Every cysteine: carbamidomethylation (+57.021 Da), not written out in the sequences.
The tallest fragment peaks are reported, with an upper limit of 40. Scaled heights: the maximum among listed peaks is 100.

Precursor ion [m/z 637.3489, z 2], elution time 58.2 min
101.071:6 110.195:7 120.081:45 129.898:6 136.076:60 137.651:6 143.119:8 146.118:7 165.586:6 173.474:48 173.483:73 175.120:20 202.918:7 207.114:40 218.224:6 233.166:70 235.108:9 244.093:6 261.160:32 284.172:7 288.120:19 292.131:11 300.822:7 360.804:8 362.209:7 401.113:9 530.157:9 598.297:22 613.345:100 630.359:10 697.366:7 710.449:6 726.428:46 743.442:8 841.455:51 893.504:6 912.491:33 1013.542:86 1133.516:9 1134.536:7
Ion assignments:
y1: 175.120
y5: 613.345
y6: 726.428
y7: 841.455
y8: 912.491
y9: 1013.542
b2: 261.160
b3: 362.209
a2: 233.166
internal TAD: 288.120
Imm-Q: 101.071
Imm-F: 120.081
Putative IDs:
  FLTADLPNVQR, 99%
PTMs: none
Elemental formula: C57H92N16O17
Precursor mass error: +0.5 ppm
Backbone bonds with an ion: 6 of 10
Protein: SCO family protein (DVU_1816, Q72B22)
Precursor neutral mass: 1272.683 Da
Stretches of unproven order: F1-L2, P7-Q10

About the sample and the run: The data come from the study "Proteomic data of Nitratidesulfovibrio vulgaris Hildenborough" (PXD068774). organism=Nitratidesulfovibrio vulgaris str. Hildenborough. Recorded for this sample: strain: Hildenborough DSM 644; material: whole cell pellet; treatment: no sulfamethoxazole; dose: 0 µM; medium: hydrogen, acetate, sulfate; time: day 31, late stationary phase; extract: tryptic digest of crude extract. Protease for the digest: trypsin. Spectra were acquired by HCD fragmentation; the instrument was Orbitrap Fusion.